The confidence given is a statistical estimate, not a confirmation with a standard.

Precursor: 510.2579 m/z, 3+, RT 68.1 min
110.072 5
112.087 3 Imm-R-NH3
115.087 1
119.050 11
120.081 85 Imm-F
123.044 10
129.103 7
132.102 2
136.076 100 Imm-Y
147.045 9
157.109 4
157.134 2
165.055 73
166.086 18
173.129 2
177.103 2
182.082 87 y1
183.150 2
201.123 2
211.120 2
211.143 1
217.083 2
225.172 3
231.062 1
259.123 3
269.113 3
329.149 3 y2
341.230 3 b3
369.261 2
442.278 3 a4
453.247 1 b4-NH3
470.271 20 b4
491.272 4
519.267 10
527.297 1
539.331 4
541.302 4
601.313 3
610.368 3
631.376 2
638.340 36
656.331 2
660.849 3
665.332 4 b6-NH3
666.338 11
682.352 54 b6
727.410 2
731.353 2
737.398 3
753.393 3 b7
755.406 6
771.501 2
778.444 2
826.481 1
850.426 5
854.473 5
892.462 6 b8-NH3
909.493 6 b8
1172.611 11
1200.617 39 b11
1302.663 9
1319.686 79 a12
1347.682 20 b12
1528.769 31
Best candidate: RIAEPDARFSGFY [99%]
PTMs: none | Elemental formula: C70H101N19O20 | Monoisotopic mass: 1527.7470 Da | Error: +3.2 ppm | Intensity explained: 61% | Backbone bonds with an ion: 7 of 12 | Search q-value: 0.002 | Source protein: Cysteine-rich motor neuron 1 protein (CRIM1, Q9NZV1) | Protein positions: 1007-1019 | Order not fixed by the main ion series: R1-A3, P5-D6, F9-G11

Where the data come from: Taxon: Homo sapiens. Experimental condition: extract: MHC class I immunoprecipitated peptides. Take into account that no protease digestion was applied to these peptides. Recorded on orbitrap.